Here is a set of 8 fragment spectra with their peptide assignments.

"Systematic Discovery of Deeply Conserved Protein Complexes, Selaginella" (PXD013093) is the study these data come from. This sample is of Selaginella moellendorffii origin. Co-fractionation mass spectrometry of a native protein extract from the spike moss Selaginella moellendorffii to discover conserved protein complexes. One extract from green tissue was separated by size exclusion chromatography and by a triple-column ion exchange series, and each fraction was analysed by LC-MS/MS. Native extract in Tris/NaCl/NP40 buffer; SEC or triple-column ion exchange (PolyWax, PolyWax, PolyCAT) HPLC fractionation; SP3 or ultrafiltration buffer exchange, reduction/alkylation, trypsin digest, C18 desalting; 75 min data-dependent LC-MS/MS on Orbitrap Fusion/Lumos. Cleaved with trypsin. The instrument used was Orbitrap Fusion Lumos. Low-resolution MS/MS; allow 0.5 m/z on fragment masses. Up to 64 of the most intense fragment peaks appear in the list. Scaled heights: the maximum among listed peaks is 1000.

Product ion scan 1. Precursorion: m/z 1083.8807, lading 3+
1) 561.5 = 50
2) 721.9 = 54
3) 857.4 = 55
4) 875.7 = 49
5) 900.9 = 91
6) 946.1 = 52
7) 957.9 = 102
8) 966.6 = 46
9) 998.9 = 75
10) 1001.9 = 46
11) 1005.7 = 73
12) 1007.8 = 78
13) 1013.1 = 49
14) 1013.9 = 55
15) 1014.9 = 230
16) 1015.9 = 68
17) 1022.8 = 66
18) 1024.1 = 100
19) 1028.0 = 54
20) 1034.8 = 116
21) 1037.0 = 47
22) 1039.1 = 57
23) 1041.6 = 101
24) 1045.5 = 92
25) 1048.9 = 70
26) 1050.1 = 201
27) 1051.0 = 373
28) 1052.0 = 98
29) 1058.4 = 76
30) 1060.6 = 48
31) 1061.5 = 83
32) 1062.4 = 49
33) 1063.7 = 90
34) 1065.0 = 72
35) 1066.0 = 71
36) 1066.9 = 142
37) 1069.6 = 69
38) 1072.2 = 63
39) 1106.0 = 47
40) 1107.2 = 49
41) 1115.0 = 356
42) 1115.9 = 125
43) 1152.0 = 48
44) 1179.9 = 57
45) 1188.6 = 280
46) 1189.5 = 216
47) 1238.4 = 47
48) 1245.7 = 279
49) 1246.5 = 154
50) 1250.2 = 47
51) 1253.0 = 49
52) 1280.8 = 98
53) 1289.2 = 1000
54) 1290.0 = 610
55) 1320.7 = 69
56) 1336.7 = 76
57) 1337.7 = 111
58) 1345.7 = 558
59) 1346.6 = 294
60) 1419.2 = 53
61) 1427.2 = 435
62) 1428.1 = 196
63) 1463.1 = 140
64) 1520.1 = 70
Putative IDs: {"IVNAYLSNFEANNSAAESEVKPQSLLSEPK": "90%"}
Share of listed intensity explained: 16%; Bond coverage: 7 of 29; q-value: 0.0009; Stretches of unproven order: I1-Y5, L6-N8, S14-K30
Assignments: y17++ (900.9); y18++ (957.9); y19++ (1014.9); y20++ (1050.1); y21++ (1115.0); y22++ (1188.6); b5+ (561.5); y12-NH3+ (1337.7)

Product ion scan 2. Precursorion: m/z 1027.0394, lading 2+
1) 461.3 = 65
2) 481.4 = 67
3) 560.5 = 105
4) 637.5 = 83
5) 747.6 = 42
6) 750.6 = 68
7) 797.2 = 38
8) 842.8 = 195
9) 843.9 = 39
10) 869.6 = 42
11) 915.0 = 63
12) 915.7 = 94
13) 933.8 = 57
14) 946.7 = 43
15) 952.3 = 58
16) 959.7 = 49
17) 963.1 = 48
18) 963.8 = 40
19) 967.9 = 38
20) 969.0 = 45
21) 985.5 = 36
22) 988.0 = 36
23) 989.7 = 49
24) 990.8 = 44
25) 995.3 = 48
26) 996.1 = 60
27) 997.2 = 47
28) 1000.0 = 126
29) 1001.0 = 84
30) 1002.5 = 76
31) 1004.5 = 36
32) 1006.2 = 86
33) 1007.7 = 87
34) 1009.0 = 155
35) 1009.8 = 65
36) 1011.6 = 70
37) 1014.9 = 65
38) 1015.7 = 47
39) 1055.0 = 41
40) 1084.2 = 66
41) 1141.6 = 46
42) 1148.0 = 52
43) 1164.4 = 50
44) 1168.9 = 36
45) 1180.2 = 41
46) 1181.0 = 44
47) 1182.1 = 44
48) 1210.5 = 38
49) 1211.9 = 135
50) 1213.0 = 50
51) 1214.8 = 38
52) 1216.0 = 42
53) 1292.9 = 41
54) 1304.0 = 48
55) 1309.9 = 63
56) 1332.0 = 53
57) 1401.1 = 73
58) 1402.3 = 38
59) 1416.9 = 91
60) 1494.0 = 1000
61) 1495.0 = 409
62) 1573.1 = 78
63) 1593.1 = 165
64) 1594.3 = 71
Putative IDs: {"SM[Oxidation]IIVPEM[Oxidation]IGSIIGVYNGK": "90%"}
Share of listed intensity explained: 48%; Bond coverage: 6 of 18; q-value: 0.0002; Stretches of unproven order: S1-I4, P6-I9, G10-I12, G14-V15, Y16-K19
Assignments: y4+ (481.4); y6+ (637.5); y7+ (750.6); y10+ (1007.7); y14+ (1494.0); y14++ (747.6); y15+ (1593.1); y15++ (797.2); b4+ (461.3); b5+ (560.5); b12+ (1304.0); b13+ (1416.9); b15+ (1573.1); y10-H2O+ (989.7); b8-H2O+ (915.7); y14+ 13C (1495.0); y15+ 13C (1594.3)

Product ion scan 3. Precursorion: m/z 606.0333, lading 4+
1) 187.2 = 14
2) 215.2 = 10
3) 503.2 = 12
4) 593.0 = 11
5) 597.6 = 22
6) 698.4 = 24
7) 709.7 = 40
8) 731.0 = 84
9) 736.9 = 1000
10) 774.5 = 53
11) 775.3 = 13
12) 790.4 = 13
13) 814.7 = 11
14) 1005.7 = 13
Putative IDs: {"TLDSYHGDDFHQPNFQTASIK": "90%"}
Share of listed intensity explained: 10%; Bond coverage: 4 of 20; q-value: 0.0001; Stretches of unproven order: T1-D3, S4-G7, F10-Q12, P13-K21
Assignments: y9+ (1005.7); y12++ (709.7); y18+++ (698.4); b7+ (774.5)

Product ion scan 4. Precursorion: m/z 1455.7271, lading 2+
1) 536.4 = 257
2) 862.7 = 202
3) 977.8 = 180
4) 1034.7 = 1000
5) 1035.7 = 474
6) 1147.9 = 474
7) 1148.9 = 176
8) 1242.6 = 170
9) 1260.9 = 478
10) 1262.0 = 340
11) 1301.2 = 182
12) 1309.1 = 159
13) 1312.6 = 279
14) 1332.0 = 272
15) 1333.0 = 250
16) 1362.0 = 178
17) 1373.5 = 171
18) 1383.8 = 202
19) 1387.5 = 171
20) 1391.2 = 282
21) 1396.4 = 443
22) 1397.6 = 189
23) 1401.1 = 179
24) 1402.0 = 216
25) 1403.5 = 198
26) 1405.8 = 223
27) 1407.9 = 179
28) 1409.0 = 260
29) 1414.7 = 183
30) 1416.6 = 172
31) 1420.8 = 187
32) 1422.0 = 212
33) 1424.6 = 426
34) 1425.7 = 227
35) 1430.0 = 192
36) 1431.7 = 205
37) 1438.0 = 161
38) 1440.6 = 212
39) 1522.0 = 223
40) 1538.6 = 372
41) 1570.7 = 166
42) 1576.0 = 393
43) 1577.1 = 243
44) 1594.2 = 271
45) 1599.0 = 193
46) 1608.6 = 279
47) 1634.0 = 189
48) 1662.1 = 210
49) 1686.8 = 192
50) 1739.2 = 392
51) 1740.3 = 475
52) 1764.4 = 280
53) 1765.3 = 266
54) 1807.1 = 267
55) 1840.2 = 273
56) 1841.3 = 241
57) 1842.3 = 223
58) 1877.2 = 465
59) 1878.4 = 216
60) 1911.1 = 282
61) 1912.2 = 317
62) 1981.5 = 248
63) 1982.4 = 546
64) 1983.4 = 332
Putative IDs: {"VIENANVIM[Oxidation]ATYEDALLGDVQVYPEK": "90%"}
Share of listed intensity explained: 44%; Bond coverage: 11 of 25; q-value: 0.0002; Stretches of unproven order: V1-M9, E13-D14, V20-V22, Y23-K26
Assignments: y4+ (536.4); y7+ (862.7); y8+ (977.8); y9+ (1034.7); y10+ (1147.9); y11+ (1260.9); y12+ (1332.0); y14+ (1576.0); y15+ (1739.2); y16+ (1840.2); y17+ (1911.1); b17+ (1877.2); y13-NH3+ (1430.0); b15-NH3+ (1634.0); y9+ 13C (1035.7); y10+ 13C (1148.9); y11+ 13C (1262.0); y12+ 13C (1333.0); y14+ 13C (1577.1); y15+ 13C (1740.3); y16+ 13C (1841.3); b17+ 13C (1878.4); y17+ 13C (1912.2)

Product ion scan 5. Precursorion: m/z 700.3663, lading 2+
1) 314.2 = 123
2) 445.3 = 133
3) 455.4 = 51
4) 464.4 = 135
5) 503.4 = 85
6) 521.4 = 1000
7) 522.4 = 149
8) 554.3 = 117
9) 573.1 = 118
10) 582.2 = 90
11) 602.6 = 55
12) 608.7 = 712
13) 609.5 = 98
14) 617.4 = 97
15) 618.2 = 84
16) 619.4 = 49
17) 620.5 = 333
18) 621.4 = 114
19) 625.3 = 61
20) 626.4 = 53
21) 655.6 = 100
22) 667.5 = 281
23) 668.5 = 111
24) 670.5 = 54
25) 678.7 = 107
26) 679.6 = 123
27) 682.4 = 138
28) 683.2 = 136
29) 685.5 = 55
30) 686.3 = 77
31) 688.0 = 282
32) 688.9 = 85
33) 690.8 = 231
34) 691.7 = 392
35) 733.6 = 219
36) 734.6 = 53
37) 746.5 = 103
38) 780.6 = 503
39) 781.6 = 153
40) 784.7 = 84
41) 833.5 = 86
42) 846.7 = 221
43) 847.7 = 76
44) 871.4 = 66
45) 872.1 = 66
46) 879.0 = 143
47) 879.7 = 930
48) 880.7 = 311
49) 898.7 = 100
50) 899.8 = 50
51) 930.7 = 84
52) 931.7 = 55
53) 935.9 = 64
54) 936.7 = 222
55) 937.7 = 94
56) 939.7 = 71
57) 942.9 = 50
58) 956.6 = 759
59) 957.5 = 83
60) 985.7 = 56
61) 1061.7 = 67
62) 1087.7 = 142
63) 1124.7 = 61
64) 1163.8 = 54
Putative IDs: {"[Gln->pyro-Glu]-QVDEVLLVGGMTR": "99%"}
Share of listed intensity explained: 52%; Bond coverage: 7 of 12; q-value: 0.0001; Stretches of unproven order: Q1-E4, G10-M11, T12-R13
Assignments: y4+ (464.4); y5+ (521.4); y6+ (620.5); y7+ (733.6); y8+ (846.7); b4+ (455.4); b5+ (554.3); b6+ (667.5); b7+ (780.6); b8+ (879.7); b9+ (936.7); b11+ (1124.7); y5-H2O+ (503.4); y6-H2O+ (602.6); precursor-H2O++ (691.7); y5+ 13C (522.4); y6+ 13C (621.4); b6+ 13C (668.5); y7+ 13C (734.6); b7+ 13C (781.6); y8+ 13C (847.7); b8+ 13C (880.7); b9+ 13C (937.7)

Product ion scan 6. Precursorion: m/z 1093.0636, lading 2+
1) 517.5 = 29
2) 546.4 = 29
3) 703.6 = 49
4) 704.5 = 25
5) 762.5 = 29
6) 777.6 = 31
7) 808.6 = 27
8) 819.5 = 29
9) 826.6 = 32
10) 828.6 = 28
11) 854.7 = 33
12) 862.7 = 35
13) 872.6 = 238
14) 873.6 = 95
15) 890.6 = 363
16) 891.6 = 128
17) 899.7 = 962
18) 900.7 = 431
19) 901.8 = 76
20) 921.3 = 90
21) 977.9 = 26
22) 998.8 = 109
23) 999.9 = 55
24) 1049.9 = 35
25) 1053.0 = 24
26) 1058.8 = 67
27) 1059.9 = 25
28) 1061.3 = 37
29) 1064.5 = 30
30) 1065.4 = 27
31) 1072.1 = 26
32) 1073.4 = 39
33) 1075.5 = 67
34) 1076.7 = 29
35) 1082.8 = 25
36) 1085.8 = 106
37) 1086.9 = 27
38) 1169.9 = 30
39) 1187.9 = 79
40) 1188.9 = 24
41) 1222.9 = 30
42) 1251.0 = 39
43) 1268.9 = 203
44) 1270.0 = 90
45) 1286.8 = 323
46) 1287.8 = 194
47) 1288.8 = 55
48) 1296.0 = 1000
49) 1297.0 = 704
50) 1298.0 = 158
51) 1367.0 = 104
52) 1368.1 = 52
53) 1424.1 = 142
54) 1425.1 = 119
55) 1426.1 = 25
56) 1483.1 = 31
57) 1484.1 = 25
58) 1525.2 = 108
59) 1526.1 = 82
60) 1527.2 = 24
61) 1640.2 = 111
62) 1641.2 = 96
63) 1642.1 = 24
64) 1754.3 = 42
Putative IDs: {"GM[Oxidation]EVIDTGAPLSVPVGEATLGR": "99%"}
Share of listed intensity explained: 85%; Bond coverage: 10 of 21; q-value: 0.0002; Stretches of unproven order: G1-I5, P10-L11, P14-V15, G16-E17, A18-R22
Assignments: y5+ (517.5); y7+ (703.6); y9+ (899.7); y10+ (998.8); y11+ (1085.8); y13+ (1296.0); y14+ (1367.0); y15+ (1424.1); y16+ (1525.2); y17+ (1640.2); b5+ (546.4); b7+ (762.5); b8+ (819.5); b9+ (890.6); b12+ (1187.9); b13+ (1286.8); b15+ (1483.1); b9-H2O+ (872.6); b11-H2O+ (1082.8); b12-H2O+ (1169.9); b13-H2O+ (1268.9); a9+ (862.7); y7+ 13C (704.5); b9-H2O+ 13C (873.6); b9+ 13C (891.6); y9+ 13C (900.7); y10+ 13C (999.9); y11+ 13C (1086.9); b12+ 13C (1188.9); b13-H2O+ 13C (1270.0); b13+ 13C (1287.8); y13+ 13C (1297.0); y14+ 13C (1368.1); y15+ 13C (1425.1); b15+ 13C (1484.1); y16+ 13C (1526.1); y17+ 13C (1641.2)

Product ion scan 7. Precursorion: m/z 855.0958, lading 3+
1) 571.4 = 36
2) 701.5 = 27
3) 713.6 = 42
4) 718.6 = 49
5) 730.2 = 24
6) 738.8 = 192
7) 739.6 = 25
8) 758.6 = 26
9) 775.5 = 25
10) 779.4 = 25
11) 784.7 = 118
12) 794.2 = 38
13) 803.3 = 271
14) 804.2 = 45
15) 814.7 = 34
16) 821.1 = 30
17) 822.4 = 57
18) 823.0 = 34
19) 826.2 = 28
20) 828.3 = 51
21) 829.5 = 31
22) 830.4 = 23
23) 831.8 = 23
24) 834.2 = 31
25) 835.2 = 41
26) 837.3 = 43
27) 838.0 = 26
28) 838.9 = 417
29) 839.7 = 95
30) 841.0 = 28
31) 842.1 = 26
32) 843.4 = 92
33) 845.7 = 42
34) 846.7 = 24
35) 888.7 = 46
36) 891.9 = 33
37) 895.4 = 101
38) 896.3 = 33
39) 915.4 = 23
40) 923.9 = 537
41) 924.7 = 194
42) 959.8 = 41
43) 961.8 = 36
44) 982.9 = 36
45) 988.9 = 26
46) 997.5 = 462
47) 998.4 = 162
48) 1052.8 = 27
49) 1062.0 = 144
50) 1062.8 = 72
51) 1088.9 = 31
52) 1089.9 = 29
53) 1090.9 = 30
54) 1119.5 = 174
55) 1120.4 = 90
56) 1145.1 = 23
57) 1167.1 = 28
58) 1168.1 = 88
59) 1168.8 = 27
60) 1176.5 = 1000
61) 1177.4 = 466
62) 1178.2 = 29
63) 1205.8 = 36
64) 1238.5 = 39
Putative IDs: {"VINDEFGLAEGLM[Oxidation]TTVHATTATQK": "90%"}
Share of listed intensity explained: 55%; Bond coverage: 9 of 23; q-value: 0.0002; Stretches of unproven order: V1-I2, G11-K24
Assignments: y14++ (738.8); y15++ (803.3); y16++ (838.9); y17++ (895.4); y18++ (923.9); y19++ (997.5); y20++ (1062.0); y21++ (1119.5); y22++ (1176.5); y22+++ (784.7)

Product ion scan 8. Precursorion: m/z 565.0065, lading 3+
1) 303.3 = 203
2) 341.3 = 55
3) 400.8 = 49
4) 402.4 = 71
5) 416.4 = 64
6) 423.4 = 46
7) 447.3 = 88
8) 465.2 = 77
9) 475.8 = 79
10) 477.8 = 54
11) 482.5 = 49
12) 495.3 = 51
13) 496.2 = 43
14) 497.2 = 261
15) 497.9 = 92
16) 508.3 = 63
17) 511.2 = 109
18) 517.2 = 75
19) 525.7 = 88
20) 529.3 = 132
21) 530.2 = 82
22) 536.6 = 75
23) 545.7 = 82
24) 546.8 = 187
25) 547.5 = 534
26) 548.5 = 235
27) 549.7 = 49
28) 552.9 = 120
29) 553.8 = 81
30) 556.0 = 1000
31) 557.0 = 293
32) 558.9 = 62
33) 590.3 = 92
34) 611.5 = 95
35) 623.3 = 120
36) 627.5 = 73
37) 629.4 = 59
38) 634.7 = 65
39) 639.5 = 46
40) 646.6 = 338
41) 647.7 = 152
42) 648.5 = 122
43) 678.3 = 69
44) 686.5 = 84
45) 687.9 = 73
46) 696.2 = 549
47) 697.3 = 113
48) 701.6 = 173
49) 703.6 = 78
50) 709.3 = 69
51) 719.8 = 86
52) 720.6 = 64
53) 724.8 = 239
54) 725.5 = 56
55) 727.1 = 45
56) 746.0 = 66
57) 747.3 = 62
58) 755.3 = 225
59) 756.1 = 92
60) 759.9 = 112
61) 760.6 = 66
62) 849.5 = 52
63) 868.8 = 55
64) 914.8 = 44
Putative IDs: {"AIAPNLTVLVGELVGAR": "90%"}
Share of listed intensity explained: 28%; Bond coverage: 10 of 16; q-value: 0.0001; Stretches of unproven order: A1-I2, P4-L9
Assignments: y3+ (303.3); y4+ (402.4); y7+ (701.6); y8++ (400.8); y14++ (719.8); y15++ (755.3); b9++ (447.3); b11++ (525.7); b12++ (590.3); b13++ (646.6); b14++ (696.2); b15++ (724.8); b16++ (759.9)